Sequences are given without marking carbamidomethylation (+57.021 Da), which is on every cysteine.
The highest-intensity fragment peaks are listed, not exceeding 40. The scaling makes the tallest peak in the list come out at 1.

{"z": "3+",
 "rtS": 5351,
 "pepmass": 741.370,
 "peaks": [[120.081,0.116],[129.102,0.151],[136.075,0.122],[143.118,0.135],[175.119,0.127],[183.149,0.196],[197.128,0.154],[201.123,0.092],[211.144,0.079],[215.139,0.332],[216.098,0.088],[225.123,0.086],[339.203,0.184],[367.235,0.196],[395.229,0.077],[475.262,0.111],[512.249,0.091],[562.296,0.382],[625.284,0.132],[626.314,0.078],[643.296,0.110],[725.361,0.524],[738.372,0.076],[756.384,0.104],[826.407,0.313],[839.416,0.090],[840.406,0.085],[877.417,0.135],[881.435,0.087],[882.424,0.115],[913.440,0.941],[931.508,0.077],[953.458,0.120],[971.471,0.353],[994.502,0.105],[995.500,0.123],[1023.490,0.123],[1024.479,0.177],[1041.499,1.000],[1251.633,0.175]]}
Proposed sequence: EIGIDDITNPLQSTYSSNVR, 99%
PTMs: none | Chemical formula: C94H152N26O36 | Calculated monoisotopic mass: 2221.0863 Da | Share of listed intensity explained: 80% | Neutral mass: 2221.088 Da | Stretches of unproven order: E1-D6, T8-N9, P10-L11, S17-V19
Peak assignments:
imm(Y): 136.075
y1: 175.119
int PL-28: 183.149
int PL: 211.144
a2: 215.139
int TN: 216.098
b2-18: 225.123
int PLQ: 339.203
b4-18: 395.229
y4: 475.262
y9-18^2: 512.249
y5: 562.296
b6-18: 625.284
y11^2: 626.314
b6: 643.296
y6: 725.361
b7-18: 738.372
b7: 756.384
y7: 826.407
b8-18: 839.416
y8: 913.440
b9-18: 953.458
b9: 971.471
y9-18: 1023.490
y9-17: 1024.479
y9: 1041.499
y11: 1251.633

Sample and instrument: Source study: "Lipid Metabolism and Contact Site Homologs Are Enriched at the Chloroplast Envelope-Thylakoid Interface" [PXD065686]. The origin of the sample is Lathyrus oleraceus. Experimental condition: material: chloroplast membrane fraction; extract: sucrose gradient membrane fraction, in-gel tryptic digest. Cleaved with trypsin. Data were collected on Orbitrap Eclipse.